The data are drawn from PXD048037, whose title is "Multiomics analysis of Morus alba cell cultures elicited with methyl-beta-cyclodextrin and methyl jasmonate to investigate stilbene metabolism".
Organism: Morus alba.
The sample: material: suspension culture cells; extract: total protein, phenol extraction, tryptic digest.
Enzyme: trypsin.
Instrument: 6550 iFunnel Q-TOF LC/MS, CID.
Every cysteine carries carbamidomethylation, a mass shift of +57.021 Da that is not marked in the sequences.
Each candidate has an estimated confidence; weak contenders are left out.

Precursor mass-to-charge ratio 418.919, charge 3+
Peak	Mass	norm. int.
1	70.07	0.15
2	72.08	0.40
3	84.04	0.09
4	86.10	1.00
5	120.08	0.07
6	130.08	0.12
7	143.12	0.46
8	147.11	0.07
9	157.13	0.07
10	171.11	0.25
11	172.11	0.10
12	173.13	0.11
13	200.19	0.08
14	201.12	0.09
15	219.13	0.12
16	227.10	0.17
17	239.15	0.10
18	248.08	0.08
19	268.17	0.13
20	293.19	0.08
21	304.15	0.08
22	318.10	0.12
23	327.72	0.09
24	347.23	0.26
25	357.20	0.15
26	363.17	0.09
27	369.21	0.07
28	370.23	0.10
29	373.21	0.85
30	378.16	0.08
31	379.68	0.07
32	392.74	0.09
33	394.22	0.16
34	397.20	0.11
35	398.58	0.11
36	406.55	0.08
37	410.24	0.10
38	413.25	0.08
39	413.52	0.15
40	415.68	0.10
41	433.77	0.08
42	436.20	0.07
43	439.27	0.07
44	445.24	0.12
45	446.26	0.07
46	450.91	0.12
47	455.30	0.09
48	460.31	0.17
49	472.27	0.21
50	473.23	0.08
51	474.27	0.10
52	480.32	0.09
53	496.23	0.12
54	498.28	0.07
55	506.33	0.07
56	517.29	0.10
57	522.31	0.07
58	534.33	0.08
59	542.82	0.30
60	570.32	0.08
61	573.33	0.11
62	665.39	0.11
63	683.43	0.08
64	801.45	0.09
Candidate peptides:
  AVIK[+43.0058]NLTVPEK [90%]
Modifications: carbamylation on K4 | Chemical formula: C56H99N15O17 | Theoretical neutral mass: 1253.7343 Da | Intensity explained: 46% | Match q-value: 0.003 | Neutral mass: 1253.735 Da
Ion assignments:
imm(P) 70.07
imm(V) 72.08
imm(E-H2O) 84.04
imm(L/I) 86.10
a(2) 143.12
y(1) 147.11
b(2) 171.11
int. TV-CO 173.13
int. TV 201.12
y(3) 373.21
b(4) 455.30
y(4) 472.27
y(9)²⁺ 542.82
y(5) 573.33
b(6)-NH3 665.39